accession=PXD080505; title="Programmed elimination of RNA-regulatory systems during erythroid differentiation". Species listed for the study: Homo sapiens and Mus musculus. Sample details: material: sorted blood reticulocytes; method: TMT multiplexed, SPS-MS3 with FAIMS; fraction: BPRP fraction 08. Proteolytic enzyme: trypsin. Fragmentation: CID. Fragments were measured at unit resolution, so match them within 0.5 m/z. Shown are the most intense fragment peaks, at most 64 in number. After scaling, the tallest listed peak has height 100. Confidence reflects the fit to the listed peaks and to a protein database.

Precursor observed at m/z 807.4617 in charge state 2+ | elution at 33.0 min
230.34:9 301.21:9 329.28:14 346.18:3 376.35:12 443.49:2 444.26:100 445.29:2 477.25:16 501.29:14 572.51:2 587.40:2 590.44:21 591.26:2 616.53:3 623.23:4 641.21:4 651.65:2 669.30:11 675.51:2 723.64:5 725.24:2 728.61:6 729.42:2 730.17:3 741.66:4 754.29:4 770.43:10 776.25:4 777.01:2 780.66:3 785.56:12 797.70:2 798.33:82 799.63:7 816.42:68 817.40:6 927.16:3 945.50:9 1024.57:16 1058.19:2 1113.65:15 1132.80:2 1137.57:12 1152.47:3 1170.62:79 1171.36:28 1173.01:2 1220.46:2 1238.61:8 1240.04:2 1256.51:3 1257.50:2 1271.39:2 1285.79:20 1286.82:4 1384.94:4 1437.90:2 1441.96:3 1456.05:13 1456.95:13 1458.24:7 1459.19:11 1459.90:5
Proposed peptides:
1. [TMT6plex]-VDGPAEPELTK[TMT6plex]: 0.99
Molecular formula: C66[13C]8H122N14[15N]2O23; Calculated monoisotopic mass: 1612.9078 Da; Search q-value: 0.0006; From protein: Protein disulfide-isomerase A2 (Pdia2, D3Z6P0); Organism: Mus musculus
Peak identities:
mz,ion
301.21,a1
329.28,b1
376.35,y1
444.26,b2
445.29,b2 isotope
477.25,y2
501.29,b3
572.51,y3-H2O
590.44,y3
591.26,y3 isotope
669.30,b5
770.43,a6
816.42,y5
817.40,y5 isotope
945.50,y6
1024.57,b8
1113.65,y8
1137.57,b9
1170.62,y9
1238.61,b10
1285.79,y10
1286.82,y10 isotope